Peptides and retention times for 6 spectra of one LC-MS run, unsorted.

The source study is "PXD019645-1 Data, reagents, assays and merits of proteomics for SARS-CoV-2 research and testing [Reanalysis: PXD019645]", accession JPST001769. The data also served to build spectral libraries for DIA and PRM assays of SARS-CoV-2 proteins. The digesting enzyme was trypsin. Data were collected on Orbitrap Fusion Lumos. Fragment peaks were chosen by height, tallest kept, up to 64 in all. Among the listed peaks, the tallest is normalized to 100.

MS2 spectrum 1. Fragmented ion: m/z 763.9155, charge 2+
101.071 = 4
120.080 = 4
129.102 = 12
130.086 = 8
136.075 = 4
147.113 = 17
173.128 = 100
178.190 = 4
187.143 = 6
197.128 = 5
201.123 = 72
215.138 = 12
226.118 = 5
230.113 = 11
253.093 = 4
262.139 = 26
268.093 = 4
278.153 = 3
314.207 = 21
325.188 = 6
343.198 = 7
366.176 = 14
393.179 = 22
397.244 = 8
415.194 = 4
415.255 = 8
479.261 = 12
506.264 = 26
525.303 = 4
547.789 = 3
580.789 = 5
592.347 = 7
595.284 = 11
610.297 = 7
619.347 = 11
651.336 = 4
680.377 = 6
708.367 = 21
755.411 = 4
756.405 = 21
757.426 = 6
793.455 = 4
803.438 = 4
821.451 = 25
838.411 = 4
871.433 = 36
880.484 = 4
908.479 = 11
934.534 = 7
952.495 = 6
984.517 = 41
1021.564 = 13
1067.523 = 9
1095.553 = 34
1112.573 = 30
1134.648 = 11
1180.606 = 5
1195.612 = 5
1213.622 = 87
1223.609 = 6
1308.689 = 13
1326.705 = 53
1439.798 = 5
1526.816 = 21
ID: SILTQIDHILMDK
Confidence in the match: secure, 99%
Runners-up: none found
Peaks accounted for:
147.113,y1
262.139,y2
393.179,y3
506.264,y4
619.347,y5
756.405,y6
871.433,y7
984.517,y8
1112.573,y9
1213.622,y10
1326.705,y11
1439.798,y12
201.123,b2
314.207,b3
415.255,b4
908.479,b8
1021.564,b9
1134.648,b10
129.102,y1-H2O
130.086,y1-NH3
1095.553,y9-NH3
547.789,y9-H2O++
1195.612,y10-H2O
1308.689,y11-H2O
397.244,b4-H2O
525.303,b5-H2O
173.128,a2
880.484,a8
1526.816,p
187.143,LT-CO internal
197.128,LT-H2O internal
215.138,LT internal
230.113,TQ internal
253.093,DH internal
325.188,LTQ-H2O internal
343.198,LTQ internal
366.176,IDH internal
479.261,IDHI internal
101.071,Q immonium
RT (min): 14.9

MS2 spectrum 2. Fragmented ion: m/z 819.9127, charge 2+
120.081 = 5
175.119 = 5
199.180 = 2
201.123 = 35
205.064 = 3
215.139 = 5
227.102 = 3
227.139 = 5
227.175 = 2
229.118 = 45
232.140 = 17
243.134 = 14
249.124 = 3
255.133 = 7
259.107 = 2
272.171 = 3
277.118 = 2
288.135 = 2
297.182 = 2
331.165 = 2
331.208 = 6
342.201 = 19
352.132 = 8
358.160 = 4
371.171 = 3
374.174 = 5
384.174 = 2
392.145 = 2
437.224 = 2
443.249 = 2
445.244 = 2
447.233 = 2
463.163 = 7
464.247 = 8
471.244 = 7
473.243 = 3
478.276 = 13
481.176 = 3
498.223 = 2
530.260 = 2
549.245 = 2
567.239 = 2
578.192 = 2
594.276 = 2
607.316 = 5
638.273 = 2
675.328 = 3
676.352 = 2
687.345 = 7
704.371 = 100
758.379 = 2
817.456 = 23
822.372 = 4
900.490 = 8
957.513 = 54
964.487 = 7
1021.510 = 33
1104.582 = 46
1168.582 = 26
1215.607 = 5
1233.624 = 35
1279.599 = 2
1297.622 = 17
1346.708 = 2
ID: DLIEFGM(+15.99)IPEFVGR
Confidence in the match: secure, 99%
Runners-up: none found
Peaks accounted for:
175.119,y1
232.140,y2
331.208,y3
478.276,y4
607.316,y5
704.371,y6
817.456,y7
964.487,y8
1021.510,y9
1168.582,y10
1297.622,y11
229.118,b2
342.201,b3
471.244,b4
675.328,b6
822.372,b7
687.345,y6-NH3
900.490,y8-CH4SO
957.513,y9-CH4SO
1104.582,y10-CH4SO
1233.624,y11-CH4SO
1279.599,y11-H2O
1346.708,y12-CH4SO
201.123,a2
443.249,a4
199.180,LI-CO internal
205.064,GM(+15.99) internal
215.139,IE-CO internal
227.102,PE internal
227.175,LI internal
243.134,IE internal
249.124,EF-CO internal
259.107,EF-H2O internal
277.118,EF internal
352.132,FGM(+15.99) internal
481.176,EFGM(+15.99) internal
530.260,PEFVG internal
120.081,F immonium
RT (min): 16.5

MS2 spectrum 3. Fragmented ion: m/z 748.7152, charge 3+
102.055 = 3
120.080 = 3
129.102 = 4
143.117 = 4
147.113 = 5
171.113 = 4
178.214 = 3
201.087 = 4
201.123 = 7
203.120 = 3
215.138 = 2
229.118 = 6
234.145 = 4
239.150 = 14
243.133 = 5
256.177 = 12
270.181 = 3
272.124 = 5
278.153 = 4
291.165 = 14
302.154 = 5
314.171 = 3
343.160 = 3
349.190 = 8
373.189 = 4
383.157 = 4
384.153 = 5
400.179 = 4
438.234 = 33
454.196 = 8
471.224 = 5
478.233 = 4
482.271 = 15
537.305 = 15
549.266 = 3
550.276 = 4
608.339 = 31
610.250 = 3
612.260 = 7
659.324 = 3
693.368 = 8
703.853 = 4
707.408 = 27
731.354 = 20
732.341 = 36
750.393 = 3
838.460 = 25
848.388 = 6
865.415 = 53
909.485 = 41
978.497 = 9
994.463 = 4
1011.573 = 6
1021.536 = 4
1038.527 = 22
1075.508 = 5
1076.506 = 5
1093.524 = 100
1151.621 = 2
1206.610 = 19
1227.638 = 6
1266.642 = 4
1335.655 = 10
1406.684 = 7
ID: VRPEPNGDLDLEAMVAVFGSK
Confidence in the match: secure, 99%
Runners-up: none found
Peaks accounted for:
147.113,y1
234.145,y2
291.165,y3
438.234,y4
537.305,y5
608.339,y6
707.408,y7
909.485,y9
1038.527,y10
1151.621,y11
1266.642,y12
256.177,b2
482.271,b4
693.368,b6
750.393,b7
865.415,b8
978.497,b9
1093.524,b10
1206.610,b11
1335.655,b12
1406.684,b13
703.853,b13++
129.102,y1-H2O
239.150,b2-NH3
120.080,b2-NH3++
848.388,b8-NH3
1075.508,b10-H2O
1076.506,b10-NH3
659.324,b12-H2O++
143.117,VA-CO internal
171.113,VA internal
201.087,EA internal
201.123,DL-CO internal
215.138,LE-CO internal
229.118,DL internal
243.133,LE internal
270.181,VAV internal
302.154,AMV internal
314.171,LEA internal
373.189,AMVA internal
384.153,PNGD internal
610.250,PEPNGD internal
612.260,PNGDLD internal
102.055,E immonium
RT (min): 15.0

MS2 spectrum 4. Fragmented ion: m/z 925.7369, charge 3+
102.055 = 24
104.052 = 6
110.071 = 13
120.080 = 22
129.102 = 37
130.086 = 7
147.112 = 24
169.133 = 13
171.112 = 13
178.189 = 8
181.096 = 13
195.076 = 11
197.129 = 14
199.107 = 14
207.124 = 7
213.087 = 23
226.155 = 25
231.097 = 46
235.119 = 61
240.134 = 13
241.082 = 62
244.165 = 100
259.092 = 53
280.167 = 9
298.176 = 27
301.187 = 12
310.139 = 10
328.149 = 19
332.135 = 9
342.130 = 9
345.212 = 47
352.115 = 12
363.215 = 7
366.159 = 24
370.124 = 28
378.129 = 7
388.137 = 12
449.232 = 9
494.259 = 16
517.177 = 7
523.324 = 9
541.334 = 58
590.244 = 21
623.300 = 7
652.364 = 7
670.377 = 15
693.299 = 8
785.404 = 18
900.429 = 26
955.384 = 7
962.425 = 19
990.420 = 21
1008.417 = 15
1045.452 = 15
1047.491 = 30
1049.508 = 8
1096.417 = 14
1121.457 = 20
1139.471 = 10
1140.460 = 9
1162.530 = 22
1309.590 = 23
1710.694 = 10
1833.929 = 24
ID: EEEEEKPHMPTEFDFDDEPVTPK
Confidence in the match: secure, 99%
Runners-up: none found
Peaks accounted for:
147.112,y1
244.165,y2
345.212,y3
541.334,y5
670.377,y6
785.404,y7
900.429,y8
1047.491,y9
1162.530,y10
1309.590,y11
259.092,b2
388.137,b3
517.177,b4
1008.417,b8
1139.471,b9
129.102,y1-H2O
130.086,y1-NH3
226.155,y2-H2O
523.324,y5-H2O
652.364,y6-H2O
241.082,b2-H2O
370.124,b3-H2O
990.420,b8-H2O
1121.457,b9-H2O
1710.694,b14-H2O
102.055,a1
231.097,a2
169.133,PV-CO internal
171.112,PT-CO internal
181.096,PT-H2O internal
197.129,PV internal
199.107,PT internal
207.124,PH-CO internal
235.119,PH internal
280.167,PVT-H2O internal
298.176,PVT internal
310.139,PTE-H2O internal
328.149,PTE internal
342.130,DEP internal
363.215,KPH internal
366.159,PHM internal
378.129,DFD internal
590.244,PTEFD internal
693.299,PHMPTE internal
104.052,M immonium
110.071,H immonium
120.080,F immonium
RT (min): 10.6

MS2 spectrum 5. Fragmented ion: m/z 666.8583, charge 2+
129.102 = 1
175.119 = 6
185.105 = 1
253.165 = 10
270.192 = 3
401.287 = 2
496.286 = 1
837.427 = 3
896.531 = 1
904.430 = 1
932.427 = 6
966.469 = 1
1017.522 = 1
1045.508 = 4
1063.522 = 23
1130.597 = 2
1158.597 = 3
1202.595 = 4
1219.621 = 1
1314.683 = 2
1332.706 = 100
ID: IRPEC(+57.02)FELLR
Confidence in the match: secure, 99%
Runners-up: none found
Peaks accounted for:
175.119,y1
401.287,y3
837.427,y6
966.469,y7
1063.522,y8
1219.621,y9
270.192,b2
496.286,b4
932.427,b7
1045.508,b8
1158.597,b9
1202.595,y9-NH3
253.165,b2-NH3
904.430,a7
1017.522,a8
1130.597,a9
1332.706,p
RT (min): 9.7

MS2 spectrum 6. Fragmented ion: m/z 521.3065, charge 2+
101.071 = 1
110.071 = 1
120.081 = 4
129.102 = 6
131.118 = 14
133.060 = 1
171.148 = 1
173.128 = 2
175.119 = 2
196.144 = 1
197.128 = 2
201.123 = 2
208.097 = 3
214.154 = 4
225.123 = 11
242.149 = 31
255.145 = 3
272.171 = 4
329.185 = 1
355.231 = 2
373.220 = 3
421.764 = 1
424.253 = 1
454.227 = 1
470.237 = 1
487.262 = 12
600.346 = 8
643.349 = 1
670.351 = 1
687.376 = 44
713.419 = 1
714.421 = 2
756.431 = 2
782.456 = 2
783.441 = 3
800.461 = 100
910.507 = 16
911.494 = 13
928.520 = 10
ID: IQLSINTPR
Confidence in the match: secure, 99%
Runners-up: none found
Peaks accounted for:
175.119,y1
272.171,y2
373.220,y3
487.262,y4
600.346,y5
687.376,y6
800.461,y7
928.520,y8
242.149,b2
355.231,b3
255.145,y2-NH3
470.237,y4-NH3
670.351,y6-NH3
782.456,y7-H2O
783.441,y7-NH3
910.507,y8-H2O
911.494,y8-NH3
225.123,b2-NH3
424.253,b4-H2O
214.154,a2
173.128,LS-CO internal
201.123,LS internal
101.071,Q immonium
RT (min): 9.0